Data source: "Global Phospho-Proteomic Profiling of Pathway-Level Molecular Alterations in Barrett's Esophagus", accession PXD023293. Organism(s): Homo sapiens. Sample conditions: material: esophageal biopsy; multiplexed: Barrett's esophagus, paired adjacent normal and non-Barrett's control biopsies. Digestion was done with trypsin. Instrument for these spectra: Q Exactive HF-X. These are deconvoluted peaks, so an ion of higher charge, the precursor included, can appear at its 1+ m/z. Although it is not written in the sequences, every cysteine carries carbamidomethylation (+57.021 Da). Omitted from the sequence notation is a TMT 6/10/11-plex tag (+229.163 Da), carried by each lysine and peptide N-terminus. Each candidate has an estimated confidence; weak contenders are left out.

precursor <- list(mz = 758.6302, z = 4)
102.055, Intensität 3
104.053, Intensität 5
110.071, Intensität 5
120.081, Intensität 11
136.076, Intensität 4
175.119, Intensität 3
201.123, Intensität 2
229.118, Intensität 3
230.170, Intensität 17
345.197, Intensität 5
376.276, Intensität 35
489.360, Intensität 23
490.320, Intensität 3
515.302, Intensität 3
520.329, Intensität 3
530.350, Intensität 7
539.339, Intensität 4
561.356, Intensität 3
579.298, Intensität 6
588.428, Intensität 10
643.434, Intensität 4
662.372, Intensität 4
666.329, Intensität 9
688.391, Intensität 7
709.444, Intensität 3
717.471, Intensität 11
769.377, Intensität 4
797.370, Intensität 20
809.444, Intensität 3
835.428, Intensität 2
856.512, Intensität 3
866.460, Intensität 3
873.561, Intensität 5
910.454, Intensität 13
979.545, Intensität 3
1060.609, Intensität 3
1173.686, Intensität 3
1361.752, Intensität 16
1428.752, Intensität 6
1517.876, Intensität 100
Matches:
#1 SFDSMISTNCTEELENAGVEVLK, probability 0.90
Mods: only the fixed ones; Chemical formula: C123[13C]8H213N29[15N]2O46S2; Bonds covered: 9 of 22; Taxon: Homo sapiens; Precursor neutral mass: 3030.492 Da
Peak labels: 376.276 [y1] | 489.360 [y2] | 797.370 [b5] | 230.170 [tag ion] | 910.454 [b6] | 120.081 [immonium F] | 717.471 [y4] | 588.428 [y3] | 666.329 [b4] | 579.298 [b3] | 104.053 [immonium M] | 873.561 [y6] | 769.377 [a5] | 102.055 [immonium E]